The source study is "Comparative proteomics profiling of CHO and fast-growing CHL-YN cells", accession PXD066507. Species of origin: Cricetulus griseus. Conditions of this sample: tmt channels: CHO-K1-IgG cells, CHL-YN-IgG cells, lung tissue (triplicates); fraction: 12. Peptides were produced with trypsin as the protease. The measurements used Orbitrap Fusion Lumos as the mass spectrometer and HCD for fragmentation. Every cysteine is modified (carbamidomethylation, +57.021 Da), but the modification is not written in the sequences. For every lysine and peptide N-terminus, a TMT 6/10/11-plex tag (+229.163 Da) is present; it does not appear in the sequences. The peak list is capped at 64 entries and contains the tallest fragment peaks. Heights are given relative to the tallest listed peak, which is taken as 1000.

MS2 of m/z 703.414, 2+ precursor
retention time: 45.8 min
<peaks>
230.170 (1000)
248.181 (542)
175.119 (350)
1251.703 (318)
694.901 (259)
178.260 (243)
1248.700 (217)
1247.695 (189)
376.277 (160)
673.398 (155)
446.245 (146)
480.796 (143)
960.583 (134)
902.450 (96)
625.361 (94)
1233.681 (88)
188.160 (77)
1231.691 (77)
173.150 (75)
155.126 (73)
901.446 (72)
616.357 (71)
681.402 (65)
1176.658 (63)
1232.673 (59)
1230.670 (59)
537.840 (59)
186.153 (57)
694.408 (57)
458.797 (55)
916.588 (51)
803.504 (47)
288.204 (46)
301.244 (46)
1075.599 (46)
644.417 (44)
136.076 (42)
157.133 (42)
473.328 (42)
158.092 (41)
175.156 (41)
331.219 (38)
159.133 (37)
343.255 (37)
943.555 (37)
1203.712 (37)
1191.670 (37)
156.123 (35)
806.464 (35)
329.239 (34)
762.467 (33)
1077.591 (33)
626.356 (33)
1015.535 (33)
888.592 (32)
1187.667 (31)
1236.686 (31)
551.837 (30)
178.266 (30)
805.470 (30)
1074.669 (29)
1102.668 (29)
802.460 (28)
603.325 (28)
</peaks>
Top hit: TDKLWER
Reliability: 0.99
Explained intensity: 41% | Bond coverage: 6 of 6 | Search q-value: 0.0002 | Observed mass: 1404.813 Da | Residues the ladder does not order: none
Peak annotations:
| m/z | ion |
|---|---|
| 175.12 | y(1)+ |
| 603.33 | y(4)+ |
| 960.58 | y(5)+ |
| 480.80 | y(5)++ |
| 331.22 | b(1)+ |
| 446.25 | b(2)+ |
| 803.50 | b(3)+ |
| 916.59 | b(4)+ |
| 458.80 | b(4)++ |
| 1102.67 | b(5)+ |
| 551.84 | b(5)++ |
| 616.36 | b(6)++ |
| 158.09 | y(1)-NH3+ |
| 943.56 | y(5)-NH3+ |
| 888.59 | a(4)+ |
| 1074.67 | a(5)+ |
| 694.41 | prec-H2O++ |
| 694.90 | prec-NH3++ |
| 230.17 | intact tag |